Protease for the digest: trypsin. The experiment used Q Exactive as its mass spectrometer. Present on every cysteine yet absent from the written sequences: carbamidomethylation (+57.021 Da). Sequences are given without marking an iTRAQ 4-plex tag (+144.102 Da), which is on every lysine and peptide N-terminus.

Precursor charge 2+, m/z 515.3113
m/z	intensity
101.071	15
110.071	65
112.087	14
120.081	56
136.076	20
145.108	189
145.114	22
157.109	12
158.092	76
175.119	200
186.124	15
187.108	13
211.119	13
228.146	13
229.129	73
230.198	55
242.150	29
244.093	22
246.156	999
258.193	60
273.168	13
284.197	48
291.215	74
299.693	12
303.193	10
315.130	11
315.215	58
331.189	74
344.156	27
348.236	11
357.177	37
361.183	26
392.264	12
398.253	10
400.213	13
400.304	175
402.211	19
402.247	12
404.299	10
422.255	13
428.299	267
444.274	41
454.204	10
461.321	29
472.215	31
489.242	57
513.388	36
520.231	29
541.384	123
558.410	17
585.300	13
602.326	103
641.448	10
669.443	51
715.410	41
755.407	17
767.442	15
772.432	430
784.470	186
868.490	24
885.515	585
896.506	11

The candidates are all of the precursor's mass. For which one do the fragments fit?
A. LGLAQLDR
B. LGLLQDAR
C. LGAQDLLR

Answer: B

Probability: 0.99
Peaks accounted for: y1+ at 175.119, y2+ at 246.156, y3+ at 361.183, y4+ at 489.242, y5+ at 602.326, y6+ at 715.410, y7+ at 772.432, b1+ at 258.193, b2+ at 315.215, b3+ at 428.299, b4+ at 541.384, b5+ at 669.443, b6+ at 784.470, y1-H2O+ at 157.109, y1-NH3+ at 158.092, y2-H2O+ at 228.146, y2-NH3+ at 229.129, y3-NH3+ at 344.156, y4-NH3+ at 472.215, y5-NH3+ at 585.300, y7-NH3+ at 755.407, b6-NH3+ at 767.442, a1+ at 230.198, a3+ at 400.304, a4+ at 513.388, a5+ at 641.448, LQ internal at 242.150, QD internal at 244.093, GLL internal at 284.197, QDA internal at 315.130, LQD internal at 357.177, imm. Q at 101.071, imm. R-NH3 at 112.087, tag ion at 145.108